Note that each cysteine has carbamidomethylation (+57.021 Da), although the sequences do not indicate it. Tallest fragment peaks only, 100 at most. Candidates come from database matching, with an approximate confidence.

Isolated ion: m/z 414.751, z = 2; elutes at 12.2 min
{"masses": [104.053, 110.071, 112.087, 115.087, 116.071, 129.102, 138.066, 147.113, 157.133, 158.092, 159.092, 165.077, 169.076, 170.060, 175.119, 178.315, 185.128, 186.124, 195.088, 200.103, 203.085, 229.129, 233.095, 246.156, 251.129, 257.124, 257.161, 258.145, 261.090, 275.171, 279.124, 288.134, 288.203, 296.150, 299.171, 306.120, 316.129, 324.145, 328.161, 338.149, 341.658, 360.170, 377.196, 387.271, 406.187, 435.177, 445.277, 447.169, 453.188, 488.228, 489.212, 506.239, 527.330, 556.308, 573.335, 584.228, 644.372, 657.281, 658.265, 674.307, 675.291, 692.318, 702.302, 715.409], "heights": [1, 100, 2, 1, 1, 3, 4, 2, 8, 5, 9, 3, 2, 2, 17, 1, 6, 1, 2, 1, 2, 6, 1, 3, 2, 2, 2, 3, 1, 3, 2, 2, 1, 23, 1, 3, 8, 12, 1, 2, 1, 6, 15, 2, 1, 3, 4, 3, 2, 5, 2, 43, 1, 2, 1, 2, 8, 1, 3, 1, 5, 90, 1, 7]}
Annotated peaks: 147.113 -> y1 +K, 275.171 -> y2 +Q, 445.277 -> y4 +GI, 573.335 -> y5 +Q, 644.372 -> y6 +A, 715.409 -> y7 +A, 185.128 -> b2 +LA, 129.102 -> y1-H2O, 257.161 -> y2-H2O, 258.145 -> y2-NH3, 556.308 -> y5-NH3, 157.133 -> a2
Proposed peptide: LAAQGIQK
Posterior probability: 0.90
Competing matches: none close
Molecular formula: C36H65N11O11
Monoisotopic mass: 827.4865 Da
Matched intensity: 10%
Neutral mass: 827.487 Da

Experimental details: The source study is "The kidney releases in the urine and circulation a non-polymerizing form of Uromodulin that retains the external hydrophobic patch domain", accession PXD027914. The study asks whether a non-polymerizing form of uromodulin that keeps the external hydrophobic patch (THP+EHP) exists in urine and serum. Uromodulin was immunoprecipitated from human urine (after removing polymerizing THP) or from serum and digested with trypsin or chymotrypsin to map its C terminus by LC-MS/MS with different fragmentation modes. Experimental condition: organism: Homo sapiens; method: Orbitrap Fusion Lumos, trypsin digest, EThcD. Digestion: trypsin. Method used for fragmentation: HCD.